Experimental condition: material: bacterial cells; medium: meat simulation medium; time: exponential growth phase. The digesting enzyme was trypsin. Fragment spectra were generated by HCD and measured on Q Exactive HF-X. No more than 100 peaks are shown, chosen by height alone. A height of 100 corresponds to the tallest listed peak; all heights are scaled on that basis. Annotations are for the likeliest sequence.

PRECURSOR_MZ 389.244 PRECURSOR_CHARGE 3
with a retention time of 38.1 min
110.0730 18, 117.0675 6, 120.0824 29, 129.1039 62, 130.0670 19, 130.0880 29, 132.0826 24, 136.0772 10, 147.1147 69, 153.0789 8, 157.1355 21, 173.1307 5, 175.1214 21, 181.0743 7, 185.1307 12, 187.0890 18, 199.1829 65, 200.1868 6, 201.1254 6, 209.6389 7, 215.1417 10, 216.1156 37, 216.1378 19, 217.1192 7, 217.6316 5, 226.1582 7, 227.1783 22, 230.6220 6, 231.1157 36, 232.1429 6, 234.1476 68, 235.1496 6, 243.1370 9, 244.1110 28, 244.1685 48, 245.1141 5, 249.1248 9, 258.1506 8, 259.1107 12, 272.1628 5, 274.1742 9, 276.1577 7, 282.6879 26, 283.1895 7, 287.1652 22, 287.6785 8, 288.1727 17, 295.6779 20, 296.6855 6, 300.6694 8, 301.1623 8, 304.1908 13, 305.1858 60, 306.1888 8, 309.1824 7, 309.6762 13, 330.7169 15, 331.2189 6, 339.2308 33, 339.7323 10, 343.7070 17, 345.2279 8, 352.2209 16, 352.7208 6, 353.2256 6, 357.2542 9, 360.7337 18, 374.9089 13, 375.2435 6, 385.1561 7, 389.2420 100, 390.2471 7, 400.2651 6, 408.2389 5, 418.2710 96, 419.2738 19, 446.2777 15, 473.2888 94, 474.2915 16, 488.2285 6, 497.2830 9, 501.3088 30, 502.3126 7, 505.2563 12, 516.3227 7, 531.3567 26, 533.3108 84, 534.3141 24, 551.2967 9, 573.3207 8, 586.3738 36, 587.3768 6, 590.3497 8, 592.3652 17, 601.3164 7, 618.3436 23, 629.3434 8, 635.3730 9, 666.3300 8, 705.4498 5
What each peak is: 147.1147 (y1), 234.1476 (y2), 305.1858 (y3), 418.2710 (y4), 209.6389 (y4++), 531.3567 (y5), 181.0743 (b1), 408.2389 (b3), 635.3730 (b5), 129.1039 (y1-H2O), 130.0880 (y1-NH3), 216.1378 (y2-H2O), 400.2651 (y4-H2O), 201.1254 (y4-NH3++), 505.2563 (b4-NH3), 618.3436 (b5-NH3), 309.1824 (b5-H2O++), 309.6762 (b5-NH3++), 501.3088 (b9-H2O++), 153.0789 (a1), 389.2420 (precursor+++), 272.1628 (internal IAS), 110.0730 (H immonium), 235.1496 (y2 M+1), 306.1888 (y3 M+1), 419.2738 (y4 M+1)
Likeliest peptide: (carb)-HKVNLIIASK (80%)
Observed mass: 1164.710 Da